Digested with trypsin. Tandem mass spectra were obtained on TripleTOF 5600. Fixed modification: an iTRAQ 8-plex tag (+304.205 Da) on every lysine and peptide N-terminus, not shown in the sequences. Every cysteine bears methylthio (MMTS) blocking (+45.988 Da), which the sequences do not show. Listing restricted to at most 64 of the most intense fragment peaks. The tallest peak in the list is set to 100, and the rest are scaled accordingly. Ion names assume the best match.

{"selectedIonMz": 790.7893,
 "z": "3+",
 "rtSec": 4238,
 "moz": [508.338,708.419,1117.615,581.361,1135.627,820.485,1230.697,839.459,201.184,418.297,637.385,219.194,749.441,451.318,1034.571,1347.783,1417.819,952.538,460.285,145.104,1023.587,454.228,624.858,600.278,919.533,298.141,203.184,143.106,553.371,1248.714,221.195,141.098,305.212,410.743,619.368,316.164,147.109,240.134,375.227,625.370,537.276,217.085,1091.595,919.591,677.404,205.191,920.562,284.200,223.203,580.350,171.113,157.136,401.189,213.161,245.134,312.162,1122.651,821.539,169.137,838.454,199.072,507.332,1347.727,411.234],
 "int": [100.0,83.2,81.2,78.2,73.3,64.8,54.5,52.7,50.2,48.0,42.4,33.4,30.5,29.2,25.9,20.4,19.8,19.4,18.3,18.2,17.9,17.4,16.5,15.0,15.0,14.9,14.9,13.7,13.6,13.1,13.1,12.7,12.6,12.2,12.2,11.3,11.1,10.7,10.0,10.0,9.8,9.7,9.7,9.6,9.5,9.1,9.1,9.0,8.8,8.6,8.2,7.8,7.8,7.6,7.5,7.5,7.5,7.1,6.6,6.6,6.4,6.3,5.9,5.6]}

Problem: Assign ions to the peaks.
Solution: 171.113 [int(AV)], 213.161 [int(IV)], 240.134 [int(PAA)], 305.212 [tag ion], 411.234 [y_5-H2O(2+)], 418.297 [b_1], 451.318 [y_1], 454.228 [int(PAAVD)], 508.338 [y_2], 553.371 [a_2], 581.361 [b_2], 619.368 [y_3-H2O], 637.385 [y_3], 708.419 [y_4], 749.441 [b_4], 820.485 [b_5], 838.454 [y_14-NH3(2+)], 839.459 [y_5], 952.538 [y_6], 1023.587 [y_7], 1034.571 [b_7], 1117.615 [b_8-H2O], 1122.651 [y_8], 1135.627 [b_8], 1230.697 [b_9-H2O], 1248.714 [b_9], 1347.783 [b_10]

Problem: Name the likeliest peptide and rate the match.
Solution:
#1 LYPAAVDTIVAIMAEGK [high]